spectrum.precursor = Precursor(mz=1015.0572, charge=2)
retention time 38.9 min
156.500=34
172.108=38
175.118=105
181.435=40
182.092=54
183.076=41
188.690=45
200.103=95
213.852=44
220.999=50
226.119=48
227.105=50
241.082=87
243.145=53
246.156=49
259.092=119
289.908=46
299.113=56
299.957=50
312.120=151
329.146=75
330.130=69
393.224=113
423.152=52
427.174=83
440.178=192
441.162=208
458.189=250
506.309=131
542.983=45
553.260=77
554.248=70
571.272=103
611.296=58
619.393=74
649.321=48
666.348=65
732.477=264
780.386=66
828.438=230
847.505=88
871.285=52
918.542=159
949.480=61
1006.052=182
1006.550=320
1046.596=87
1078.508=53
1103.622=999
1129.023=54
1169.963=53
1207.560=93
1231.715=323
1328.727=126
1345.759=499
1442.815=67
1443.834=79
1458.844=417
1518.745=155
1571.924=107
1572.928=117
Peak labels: a2+ = 172.108 | y1+ = 175.118 | b2-H2O+ = 182.092 | b2-NH3+ = 183.076 | b2+ = 200.103 | int. EE-H2O = 241.082 | int. NK = 243.145 | y2+ = 246.156 | int. EE = 259.092 | b3-NH3+ = 312.120 | b3+ = 329.146 | int. AEE = 330.130 | y3+ = 393.224 | b4-H2O+ = 440.178 | b4-NH3+ = 441.162 | b4+ = 458.189 | y4+ = 506.309 | b5-H2O+ = 553.260 | b5-NH3+ = 554.248 | b5+ = 571.272 | y5+ = 619.393 | b12++ = 649.321 | b6-H2O+ = 666.348 | y6+ = 732.477 | b7-H2O+ = 780.386 | y7+ = 847.505 | y8+ = 918.542 | prec-H2O++ = 1006.052 | prec-NH3++ = 1006.550 | y9+ = 1046.596 | y10+ = 1103.622 | y11+ = 1231.715 | y12-NH3+ = 1328.727 | y12+ = 1345.759 | y13+ = 1458.844 | y14+ = 1571.924 | y14+ iso1 = 1572.928
Candidates, best first:
1. QAEEILNKGQADLILFAR 0.99
Calculated mass: 2028.1004 Da | Precursor mass error: -0.3 ppm | Bond coverage: 16 of 17 | From protein: NADH:flavin oxidoreductase/NADH oxidase (Fjoh_1165, A5FKS1) | Location: 308-325 | Organism: Flavobacterium johnsoniae | Measured neutral mass: 2028.100 Da

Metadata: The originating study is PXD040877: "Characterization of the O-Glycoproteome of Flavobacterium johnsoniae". This one is from Flavobacterium johnsoniae UW101. Sample conditions: strain: UW101; extract: SDS-PAGE gel bands, trypsin digest. Cleavage enzyme: trypsin. Instrument of acquisition: Orbitrap Fusion Lumos.